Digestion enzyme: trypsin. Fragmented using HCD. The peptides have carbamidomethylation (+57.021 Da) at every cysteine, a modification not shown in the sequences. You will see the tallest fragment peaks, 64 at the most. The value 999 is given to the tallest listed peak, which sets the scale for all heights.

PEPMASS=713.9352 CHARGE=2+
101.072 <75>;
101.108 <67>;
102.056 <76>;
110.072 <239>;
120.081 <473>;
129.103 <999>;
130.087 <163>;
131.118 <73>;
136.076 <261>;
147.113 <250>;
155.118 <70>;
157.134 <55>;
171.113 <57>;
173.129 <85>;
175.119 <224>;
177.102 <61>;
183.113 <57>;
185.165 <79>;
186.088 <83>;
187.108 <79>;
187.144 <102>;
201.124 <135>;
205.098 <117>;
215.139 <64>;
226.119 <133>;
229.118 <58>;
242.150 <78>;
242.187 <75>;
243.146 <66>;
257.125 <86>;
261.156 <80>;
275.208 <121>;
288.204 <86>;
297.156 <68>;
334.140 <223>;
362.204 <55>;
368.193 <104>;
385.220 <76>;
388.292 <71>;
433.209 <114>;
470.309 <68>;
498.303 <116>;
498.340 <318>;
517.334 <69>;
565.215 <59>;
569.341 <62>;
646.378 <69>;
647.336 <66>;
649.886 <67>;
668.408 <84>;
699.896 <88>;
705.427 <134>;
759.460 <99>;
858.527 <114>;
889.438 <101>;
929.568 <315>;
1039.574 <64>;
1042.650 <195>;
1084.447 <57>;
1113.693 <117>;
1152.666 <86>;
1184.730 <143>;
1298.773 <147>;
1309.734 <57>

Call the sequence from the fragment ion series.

The precursor is at m/z 713.9352, its charge is 2+, and its neutral mass is 1425.856 Da.

From the C-terminus, the y series, with water plus one proton (19.018) as its origin:
y1 147.113: +128.095 = K
y2 275.208: +128.095 = K
y3 388.292: +113.084 = L/I
y4 517.334: +129.042 = E
y5 646.378: +129.044 = E
y6 759.460: +113.082 = L/I
y7 858.527: +99.067 = V
y8 929.568: +71.041 = A
y9 1042.650: +113.082 = L/I
y10 1113.693: +71.043 = A
y11 1184.730: +71.037 = A
y12 1298.773: +114.043 = N
Subtracting the last y ion from MH+: 128.09 = K

b ladder from the N-terminus, baseline proton = 1.007:
b2 243.146: +242.139 = a gap that could be E + L/I, or K + N
b4 385.220: +142.074 = a gap consistent with A + A
b5 498.303: +113.083 = L/I
b6 569.341: +71.038 = A
b7 668.408: +99.067 = V
b 1039.574: +371.166 = a gap, left open
b 1152.666: +113.092 = L/I
From the final b ion to the full peptide (MH+, water subtracted): 256.19 = a gap consistent with K + K

Sequence matched: KNAAIAVLEELKK (theoretical mass 1425.856 Da). The mass differences alone cannot distinguish L from I.

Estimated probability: 0.99
Peak assignments:
mz,ion
101.108,a1
102.056,immonium E
129.103,y1-H2O
130.087,y1-NH3
147.113,y1
226.119,b2-NH3
243.146,b2
257.125,int NAA
275.208,y2
297.156,b3-NH3
368.193,b4-NH3
385.220,b4
388.292,y3
470.309,a5
498.303,b5
517.334,y4
569.341,b6
646.378,y5
649.886,y12++
668.408,b7
705.427,parent-NH3++
759.460,y6
858.527,y7
929.568,y8
1039.574,b10
1042.650,y9
1113.693,y10
1152.666,b11
1184.730,y11
1298.773,y12